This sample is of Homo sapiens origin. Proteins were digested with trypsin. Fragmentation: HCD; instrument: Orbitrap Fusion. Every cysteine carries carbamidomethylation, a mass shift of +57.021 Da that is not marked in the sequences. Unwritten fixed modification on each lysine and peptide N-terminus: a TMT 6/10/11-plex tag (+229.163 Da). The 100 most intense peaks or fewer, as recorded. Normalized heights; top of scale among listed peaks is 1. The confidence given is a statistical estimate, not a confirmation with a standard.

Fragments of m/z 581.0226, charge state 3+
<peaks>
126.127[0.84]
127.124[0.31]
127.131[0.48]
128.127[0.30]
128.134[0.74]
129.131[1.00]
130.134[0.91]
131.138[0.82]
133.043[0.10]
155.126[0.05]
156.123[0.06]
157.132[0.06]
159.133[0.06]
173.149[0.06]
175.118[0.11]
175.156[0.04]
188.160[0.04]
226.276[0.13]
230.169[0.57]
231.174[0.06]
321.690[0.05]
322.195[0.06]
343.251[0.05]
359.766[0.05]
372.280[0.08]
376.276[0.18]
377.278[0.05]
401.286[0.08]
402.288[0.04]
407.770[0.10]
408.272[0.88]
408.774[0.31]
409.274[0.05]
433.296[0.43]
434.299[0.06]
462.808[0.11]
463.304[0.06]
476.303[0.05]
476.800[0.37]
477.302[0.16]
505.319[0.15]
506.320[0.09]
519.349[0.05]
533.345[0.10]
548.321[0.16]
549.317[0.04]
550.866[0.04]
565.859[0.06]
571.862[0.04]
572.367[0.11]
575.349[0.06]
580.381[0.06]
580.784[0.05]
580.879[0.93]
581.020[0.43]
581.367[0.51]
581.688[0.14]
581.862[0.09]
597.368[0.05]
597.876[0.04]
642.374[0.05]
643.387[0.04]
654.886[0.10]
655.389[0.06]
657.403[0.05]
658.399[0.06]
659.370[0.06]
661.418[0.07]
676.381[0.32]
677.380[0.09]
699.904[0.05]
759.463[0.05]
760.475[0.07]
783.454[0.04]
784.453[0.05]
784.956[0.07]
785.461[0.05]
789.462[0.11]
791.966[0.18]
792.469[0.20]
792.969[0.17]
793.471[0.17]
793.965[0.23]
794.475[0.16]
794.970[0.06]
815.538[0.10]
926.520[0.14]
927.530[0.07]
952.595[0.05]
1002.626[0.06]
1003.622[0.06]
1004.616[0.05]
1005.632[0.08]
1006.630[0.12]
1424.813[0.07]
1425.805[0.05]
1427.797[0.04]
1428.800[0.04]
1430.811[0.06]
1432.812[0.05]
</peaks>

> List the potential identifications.
IKDHIQN(deam)GK 99%

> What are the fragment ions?
126.13 tag reporter; 127.12 tag reporter; 127.13 tag reporter; 128.13 tag reporter; 128.13 tag reporter; 129.13 tag reporter; 130.13 tag reporter; 131.14 tag reporter; 230.17 intact tag; 231.17 intact tag iso1; 343.25 b1; 376.28 y1; 377.28 y1 iso1; 408.27 b3++; 408.77 b3++ iso1; 409.27 b3++ iso2; 433.30 y2; 434.30 y2 iso1; 476.80 b4++; 477.30 b4++ iso1; 533.35 b5++; 548.32 y3; 575.35 p-NH3+++; 581.02 p+++; 597.37 b6++; 654.89 b7++; 655.39 b7++ iso1; 676.38 y4; 677.38 y4 iso1; 699.90 y8++; 789.46 y5; 815.54 b3; 926.52 y6; 927.53 y6 iso1; 952.60 b4

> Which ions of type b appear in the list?
b1, b3, b4, b5, b6 and b7.

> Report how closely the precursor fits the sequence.
We calculate m/z 581.0240, so the error is -2.5 ppm.

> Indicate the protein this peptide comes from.
Nucleolar RNA helicase 2 (DDX21, Q9NR30), residues 319 to 327.

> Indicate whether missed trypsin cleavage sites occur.
After K2; 1 in total.